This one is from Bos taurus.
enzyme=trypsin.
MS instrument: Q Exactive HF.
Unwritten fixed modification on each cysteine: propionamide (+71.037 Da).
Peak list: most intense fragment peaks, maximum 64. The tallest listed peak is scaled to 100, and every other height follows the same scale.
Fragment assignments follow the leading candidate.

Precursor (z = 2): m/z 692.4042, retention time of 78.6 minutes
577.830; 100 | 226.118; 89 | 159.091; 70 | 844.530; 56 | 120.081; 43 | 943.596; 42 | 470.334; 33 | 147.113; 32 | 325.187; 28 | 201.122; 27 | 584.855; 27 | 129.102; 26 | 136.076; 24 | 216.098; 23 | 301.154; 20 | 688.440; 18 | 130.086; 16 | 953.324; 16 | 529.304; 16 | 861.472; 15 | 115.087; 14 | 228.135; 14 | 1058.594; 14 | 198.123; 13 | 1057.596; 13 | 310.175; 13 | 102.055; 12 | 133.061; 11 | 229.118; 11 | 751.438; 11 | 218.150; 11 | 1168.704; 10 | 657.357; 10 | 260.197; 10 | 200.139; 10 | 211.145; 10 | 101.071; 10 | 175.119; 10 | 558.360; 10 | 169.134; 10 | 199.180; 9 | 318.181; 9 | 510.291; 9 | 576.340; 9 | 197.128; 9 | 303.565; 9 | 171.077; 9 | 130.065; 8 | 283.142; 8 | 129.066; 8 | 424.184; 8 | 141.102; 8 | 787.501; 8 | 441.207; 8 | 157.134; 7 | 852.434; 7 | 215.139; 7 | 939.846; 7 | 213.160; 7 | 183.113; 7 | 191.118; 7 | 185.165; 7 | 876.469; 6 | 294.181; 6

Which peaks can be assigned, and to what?
147.113 y1 +K; 260.197 y2 +I; 470.334 y4 +PL; 688.440 y6 +AF; 787.501 y7 +V; 844.530 y8 +G; 943.596 y9 +V; 1168.704 y11 +PQ; 584.855 y11^2; 216.098 b2 +TN; 441.207 b4 +PQ; 129.102 y1-H2O; 130.086 y1-NH3; 576.340 y11-NH3^2; 424.184 b4-NH3; 228.135 internal GVA; 318.181 internal VAF; 325.187 internal PQV; 101.071 Q immonium; 120.081 F immonium

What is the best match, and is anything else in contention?
TNPQVGVAFPLIK
Conf.: 99%
Other possibilities: none in contention